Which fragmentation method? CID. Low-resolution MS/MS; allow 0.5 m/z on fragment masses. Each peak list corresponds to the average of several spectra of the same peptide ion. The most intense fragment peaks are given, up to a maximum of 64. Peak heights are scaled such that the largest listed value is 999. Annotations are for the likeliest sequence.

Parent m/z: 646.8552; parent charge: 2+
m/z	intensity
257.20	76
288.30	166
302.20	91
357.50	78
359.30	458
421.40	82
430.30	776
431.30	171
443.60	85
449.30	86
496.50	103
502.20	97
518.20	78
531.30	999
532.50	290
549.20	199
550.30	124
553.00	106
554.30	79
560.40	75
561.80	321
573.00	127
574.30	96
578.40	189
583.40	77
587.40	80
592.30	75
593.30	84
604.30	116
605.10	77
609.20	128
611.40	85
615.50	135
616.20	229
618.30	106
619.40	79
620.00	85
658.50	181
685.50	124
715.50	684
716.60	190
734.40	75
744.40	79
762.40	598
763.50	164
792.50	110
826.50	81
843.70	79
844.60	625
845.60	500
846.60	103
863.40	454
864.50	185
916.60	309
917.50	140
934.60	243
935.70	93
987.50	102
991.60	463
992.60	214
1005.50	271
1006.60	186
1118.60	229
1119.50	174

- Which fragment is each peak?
  288.30	y2
359.30	y3
430.30	y4
531.30	y5
715.50	y7
844.60	y8
991.60	y9
496.50	y9²⁺
561.80	y10²⁺
302.20	b3
449.30	b4
578.40	b5
762.40	b7
863.40	b8
934.60	b9
1005.50	b10
1118.60	b11
826.50	y8-H2O
560.40	b5-H2O
744.40	b7-H2O
987.50	b10-H2O
734.40	a7
716.60	y7 M+1
763.50	b7 M+1
864.50	b8 M+1
935.70	b9 M+1
992.60	y9 M+1
1006.60	b10 M+1
1119.50	b11 M+1

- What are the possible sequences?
  GLMFEALTAAIR
Reliability: secure
Competing matches: -

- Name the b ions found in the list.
  b3, b4, b5, b7, b8, b9, b10 and b11.

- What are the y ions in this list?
  y2, y3, y4, y5, y7, y8, y9 and y10.

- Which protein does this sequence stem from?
  [Ribosomal protein uS5]-alanine N-acetyltransferase (rimJ, P0A948), residues 119 to 130.

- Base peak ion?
  The ion y5 accounts for m/z 531.30: the last 5 residues (TAAIR), charge 1+.